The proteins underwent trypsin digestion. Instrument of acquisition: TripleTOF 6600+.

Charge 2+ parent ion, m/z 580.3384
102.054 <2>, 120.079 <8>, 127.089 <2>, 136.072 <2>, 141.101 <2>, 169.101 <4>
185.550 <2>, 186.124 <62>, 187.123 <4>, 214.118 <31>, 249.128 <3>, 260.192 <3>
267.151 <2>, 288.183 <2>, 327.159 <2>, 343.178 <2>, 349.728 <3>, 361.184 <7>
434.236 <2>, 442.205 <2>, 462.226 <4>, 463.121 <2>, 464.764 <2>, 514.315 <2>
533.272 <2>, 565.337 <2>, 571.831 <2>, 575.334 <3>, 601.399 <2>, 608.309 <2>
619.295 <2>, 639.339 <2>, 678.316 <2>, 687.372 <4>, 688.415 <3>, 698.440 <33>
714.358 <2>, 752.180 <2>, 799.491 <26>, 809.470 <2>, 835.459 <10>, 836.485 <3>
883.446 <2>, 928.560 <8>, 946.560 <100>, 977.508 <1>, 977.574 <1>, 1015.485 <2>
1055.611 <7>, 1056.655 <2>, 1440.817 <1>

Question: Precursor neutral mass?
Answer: 1158.662 Da, which is the difference m/z − 1.00728 multiplied by 2.

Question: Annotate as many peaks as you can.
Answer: 260.192 is y2, 601.399 is y5, 698.440 is y6, 349.728 is y6++, 799.491 is y7, 946.560 is y8, 214.118 is b2, 361.184 is b3, 462.226 is b4, 928.560 is y8-H2O, 514.315 is y9-H2O++, 343.178 is b3-H2O, 883.446 is b8-NH3, 186.124 is a2, 434.236 is a4, 571.831 is prec-NH3++, 120.079 is immonium F

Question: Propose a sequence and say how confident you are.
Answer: NVFTPLDILK
Certainty: 0.99

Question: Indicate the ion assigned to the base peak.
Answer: The ion observed at m/z 946.560 is y8. It represents the last 8 residues (FTPLDILK), charge 1+.

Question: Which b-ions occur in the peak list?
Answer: b2, b3 and b4.

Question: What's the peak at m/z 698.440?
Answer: The peak at m/z 698.440 is y6: the last 6 residues (PLDILK), charge 1+.